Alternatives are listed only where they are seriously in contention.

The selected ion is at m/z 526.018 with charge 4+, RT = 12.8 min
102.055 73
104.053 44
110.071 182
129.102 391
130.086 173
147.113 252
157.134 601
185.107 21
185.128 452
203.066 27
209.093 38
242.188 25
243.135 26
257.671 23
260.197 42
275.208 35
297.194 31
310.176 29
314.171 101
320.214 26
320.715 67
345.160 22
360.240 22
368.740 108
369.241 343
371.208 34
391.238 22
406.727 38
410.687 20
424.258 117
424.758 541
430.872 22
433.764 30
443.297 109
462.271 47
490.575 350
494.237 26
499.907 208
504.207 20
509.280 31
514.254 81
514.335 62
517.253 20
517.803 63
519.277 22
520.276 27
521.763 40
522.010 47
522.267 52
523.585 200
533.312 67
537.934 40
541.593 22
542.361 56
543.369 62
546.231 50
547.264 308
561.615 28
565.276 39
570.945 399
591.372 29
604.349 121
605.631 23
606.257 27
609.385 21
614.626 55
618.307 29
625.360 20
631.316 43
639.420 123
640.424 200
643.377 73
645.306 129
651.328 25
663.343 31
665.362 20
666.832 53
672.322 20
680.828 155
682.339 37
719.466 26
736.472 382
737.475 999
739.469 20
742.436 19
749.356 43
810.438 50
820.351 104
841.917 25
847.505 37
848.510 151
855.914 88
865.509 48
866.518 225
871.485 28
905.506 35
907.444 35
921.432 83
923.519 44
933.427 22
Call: RMEEMKARQEAHAAAMIK (prob. 99%)
Calculated mass: 2100.0391 Da | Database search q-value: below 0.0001 | From protein: EF-hand domain-containing protein (CXT95_04280, A0AAX0WLT7) | Stretches of unproven order: R1-E4, M5-E10
Explained peaks:
- 102.055: imm. E
- 104.053: imm. M
- 110.071: imm. H
- 129.102: y1-H2O+
- 130.086: y1-NH3+
- 147.113: y1+
- 242.188: y2-H2O+
- 260.197: y2+
- 345.160: AAAM internal
- 371.208: y7++
- 391.238: y3+
- 406.727: y8++
- 462.271: y4+
- 499.907: b12+++
- 519.277: y14+++
- 521.763: precursor-NH3++++
- 522.010: precursor-NH3++++ M+1
- 523.585: b13+++
- 533.312: y5+
- 546.231: b4+
- 547.264: b14+++
- 570.945: b15+++
- 604.349: y6+
- 614.626: b16+++
- 645.306: b10++
- 680.828: b11++
- 749.356: b12++
- 855.914: b15++
- 921.432: b16++
Probably mixed in: SDCKTAVDLEAPAKK/3 at m/z 525.94, with b2+ 203.066, y2+ 275.208, y4+ 443.297, y5+ 514.335, b6+ 606.257, y6+ 643.377, b8+ 820.351, y8+ 871.485

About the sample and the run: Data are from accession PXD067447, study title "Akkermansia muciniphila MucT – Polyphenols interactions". The origin of the sample is Akkermansia muciniphila ATCC BAA-835. Cell pellets lysed by sonication in Tris buffer, proteins reduced, alkylated and trypsin digested; peptides analysed by nanoLC-MS/MS on an nLC1000 with an Orbitrap Exploris 480. Recorded for this sample: strain: MucT (ATCC BAA-835); material: cells; medium: basal medium; treatment: vehicle control; time: 21 h. Proteins were subjected to digestion with trypsin. Instrument used: Orbitrap Exploris 480. Fragmentation used: HCD.